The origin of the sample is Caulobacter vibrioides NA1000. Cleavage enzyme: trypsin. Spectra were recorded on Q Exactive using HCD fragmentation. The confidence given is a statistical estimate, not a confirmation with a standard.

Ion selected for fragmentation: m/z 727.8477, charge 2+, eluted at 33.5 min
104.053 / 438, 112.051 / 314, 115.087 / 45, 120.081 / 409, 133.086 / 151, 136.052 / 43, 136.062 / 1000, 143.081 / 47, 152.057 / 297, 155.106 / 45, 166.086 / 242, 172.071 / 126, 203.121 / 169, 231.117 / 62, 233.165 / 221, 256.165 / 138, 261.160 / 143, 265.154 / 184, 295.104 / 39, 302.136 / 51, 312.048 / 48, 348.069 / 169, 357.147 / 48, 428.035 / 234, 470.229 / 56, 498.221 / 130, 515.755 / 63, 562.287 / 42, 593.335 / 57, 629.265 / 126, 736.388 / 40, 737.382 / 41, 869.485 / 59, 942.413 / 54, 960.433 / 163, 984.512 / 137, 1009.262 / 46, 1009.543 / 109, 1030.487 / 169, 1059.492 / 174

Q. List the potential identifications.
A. LFAETPDEGVMVF
Estimated confidence: 99%
Other possibilities: none close

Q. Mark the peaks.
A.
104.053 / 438 [imm(M)], 112.051 / 314 [?], 115.087 / 45 [?], 120.081 / 409 [imm(F)], 133.086 / 151 [?], 136.052 / 43 [?], 136.062 / 1000 [?], 143.081 / 47 [?], 152.057 / 297 [?], 155.106 / 45 [?], 166.086 / 242 [y(1)], 172.071 / 126 [?], 203.121 / 169 [?], 231.117 / 62 [?], 233.165 / 221 [a(2)], 256.165 / 138 [?], 261.160 / 143 [b(2)], 265.154 / 184 [y(2)], 295.104 / 39 [?], 302.136 / 51 [int. AET], 312.048 / 48 [?], 348.069 / 169 [?], 357.147 / 48 [?], 428.035 / 234 [?], 470.229 / 56 [?], 498.221 / 130 [int. PDEGV], 515.755 / 63 [?], 562.287 / 42 [b(5)], 593.335 / 57 [?], 629.265 / 126 [?], 736.388 / 40 [?], 737.382 / 41 [?], 869.485 / 59 [?], 942.413 / 54 [b(9)-H2O], 960.433 / 163 [b(9)], 984.512 / 137 [?], 1009.262 / 46 [?], 1009.543 / 109 [?], 1030.487 / 169 [?], 1059.492 / 174 [b(10)]

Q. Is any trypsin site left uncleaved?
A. None present.

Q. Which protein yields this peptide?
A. Feruloyl-CoA synthetase (CCNA_00395, A0A0H3C4G9), residues 584 to 596.

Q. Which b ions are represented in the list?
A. b2, b5, b9 and b10.